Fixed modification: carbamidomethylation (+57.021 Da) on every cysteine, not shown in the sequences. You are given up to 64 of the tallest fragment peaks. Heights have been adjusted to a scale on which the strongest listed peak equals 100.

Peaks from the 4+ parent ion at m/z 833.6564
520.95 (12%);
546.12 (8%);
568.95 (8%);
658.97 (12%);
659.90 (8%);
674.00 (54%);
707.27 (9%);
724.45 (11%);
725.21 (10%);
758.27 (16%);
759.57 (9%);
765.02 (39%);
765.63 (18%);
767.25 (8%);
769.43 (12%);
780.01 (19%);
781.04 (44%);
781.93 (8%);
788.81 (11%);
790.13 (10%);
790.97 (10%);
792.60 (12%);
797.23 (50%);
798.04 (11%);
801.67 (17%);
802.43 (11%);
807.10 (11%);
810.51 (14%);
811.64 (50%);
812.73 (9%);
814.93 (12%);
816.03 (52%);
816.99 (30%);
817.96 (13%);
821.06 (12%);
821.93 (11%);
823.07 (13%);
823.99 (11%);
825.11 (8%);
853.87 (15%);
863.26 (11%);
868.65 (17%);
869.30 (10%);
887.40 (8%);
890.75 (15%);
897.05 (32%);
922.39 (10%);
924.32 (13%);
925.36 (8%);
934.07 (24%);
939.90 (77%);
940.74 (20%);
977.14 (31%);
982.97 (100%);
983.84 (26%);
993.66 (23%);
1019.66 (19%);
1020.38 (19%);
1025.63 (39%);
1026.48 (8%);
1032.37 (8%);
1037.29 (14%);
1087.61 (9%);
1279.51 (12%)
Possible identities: {"AGEQEEEEEEVEEKKPDPLHQLVLHFSR": "firm, 99%"}
Mods: none | Elemental formula: C144H223N39O52 | Calculated monoisotopic mass: 3330.6004 Da | Explained intensity: 30% | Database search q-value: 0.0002
Labelled peaks: {"982.97": "y24(3+)", "939.90": "y23(3+)", "674.00": "y11(2+)", "1025.63": "y25(3+)", "897.05": "y22(3+)", "993.66": "b17(2+)", "758.27": "y6", "1037.29": "y17(2+)", "887.40": "b15(2+)", "546.12": "y4", "568.95": "y9(2+)"}

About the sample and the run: Enzyme used for proteolysis: trypsin. Precursor fragmentation: CID. Fragments were measured at unit resolution, so match them within 0.5 m/z.